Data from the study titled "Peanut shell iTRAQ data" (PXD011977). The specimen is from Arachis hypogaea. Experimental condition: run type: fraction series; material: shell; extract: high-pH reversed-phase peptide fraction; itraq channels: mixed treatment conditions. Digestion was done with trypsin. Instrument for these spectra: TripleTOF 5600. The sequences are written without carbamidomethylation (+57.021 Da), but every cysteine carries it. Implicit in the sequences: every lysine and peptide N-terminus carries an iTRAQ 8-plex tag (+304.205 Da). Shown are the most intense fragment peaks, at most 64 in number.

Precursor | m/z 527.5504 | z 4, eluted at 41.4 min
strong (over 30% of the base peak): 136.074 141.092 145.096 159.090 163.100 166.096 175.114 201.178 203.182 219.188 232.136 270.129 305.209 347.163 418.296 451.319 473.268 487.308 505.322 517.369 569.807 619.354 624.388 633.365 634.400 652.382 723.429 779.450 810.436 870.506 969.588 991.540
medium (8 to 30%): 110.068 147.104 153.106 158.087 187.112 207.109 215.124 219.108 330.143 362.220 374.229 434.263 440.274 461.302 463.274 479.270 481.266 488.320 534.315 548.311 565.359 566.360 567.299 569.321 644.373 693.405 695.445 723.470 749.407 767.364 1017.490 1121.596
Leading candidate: LSFAFVFPDKN[Deamidated]GR
Posterior probability: 98%
Mass error: +0.1 ppm; Explained intensity: 37%; Backbone bonds with an ion: 10 of 12; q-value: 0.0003
Peaks accounted for: 232.136 = y2; 305.209 = whole tag; 330.143 = y3-NH3; 347.163 = y3; 418.296 = b1; 487.308 = b2-H2O; 505.322 = b2; 569.807 = y7 2+; 619.354 = y8 2+; 624.388 = a3; 652.382 = b3; 723.429 = b4; 779.450 = y4; 870.506 = b5; 969.588 = b6; 991.540 = y6; 1121.596 = y7-NH3